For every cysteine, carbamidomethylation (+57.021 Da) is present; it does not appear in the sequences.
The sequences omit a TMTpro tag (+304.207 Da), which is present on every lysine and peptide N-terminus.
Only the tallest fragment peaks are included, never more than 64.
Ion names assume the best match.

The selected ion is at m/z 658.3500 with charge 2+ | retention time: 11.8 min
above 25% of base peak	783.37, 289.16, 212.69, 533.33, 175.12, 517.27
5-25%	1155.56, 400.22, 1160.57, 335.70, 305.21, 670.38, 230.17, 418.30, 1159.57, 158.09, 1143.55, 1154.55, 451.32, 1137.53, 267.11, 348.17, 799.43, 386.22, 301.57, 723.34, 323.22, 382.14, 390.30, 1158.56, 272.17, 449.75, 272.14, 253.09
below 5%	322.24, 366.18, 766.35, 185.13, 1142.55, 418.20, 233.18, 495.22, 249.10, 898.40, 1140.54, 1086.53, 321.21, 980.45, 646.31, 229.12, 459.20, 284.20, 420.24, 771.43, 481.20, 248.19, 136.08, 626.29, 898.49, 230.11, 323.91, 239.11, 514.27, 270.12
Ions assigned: 175.12 y1+ | 289.16 y3+ | 418.20 y4+ | 517.27 y5+ | 646.31 y6+ | 783.37 y7+ | 898.40 y8+ | 418.30 b1+ | 533.33 b2+ | 670.38 b3+ | 799.43 b4+ | 400.22 b4++ | 898.49 b5+ | 449.75 b5++ | 514.27 b6++ | 158.09 y1-NH3+ | 272.14 y3-NH3+ | 766.35 y7-NH3+ | 390.30 a1+ | 771.43 a4+ | 229.12 int EV | 239.11 int HE-CO | 249.10 int HE-H2O | 253.09 int DH | 267.11 int HE | 348.17 int HEV-H2O | 366.18 int HEV | 382.14 int DHE | 481.20 int DHEV | 495.22 int HEVE | 305.21 cleaved tag
Proposed peptide: LDHEVEGGR [99%]
Molecular formula: C49[13C]7H91N15[15N]2O19 | Theoretical neutral mass: 1314.6853 Da | Mass error: +0.1 ppm | Bond coverage: 7 of 8 | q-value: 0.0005 | Observed mass: 1314.685 Da | Order taken from the database: none

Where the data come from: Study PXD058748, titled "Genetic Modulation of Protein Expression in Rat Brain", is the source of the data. The biological source of the sample is Rattus norvegicus. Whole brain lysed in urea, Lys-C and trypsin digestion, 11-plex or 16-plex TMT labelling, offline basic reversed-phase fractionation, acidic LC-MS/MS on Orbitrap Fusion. Sample conditions: material: whole brain. The proteins underwent trypsin digestion. For these measurements the instrument was Orbitrap Fusion and fragmentation was done by HCD.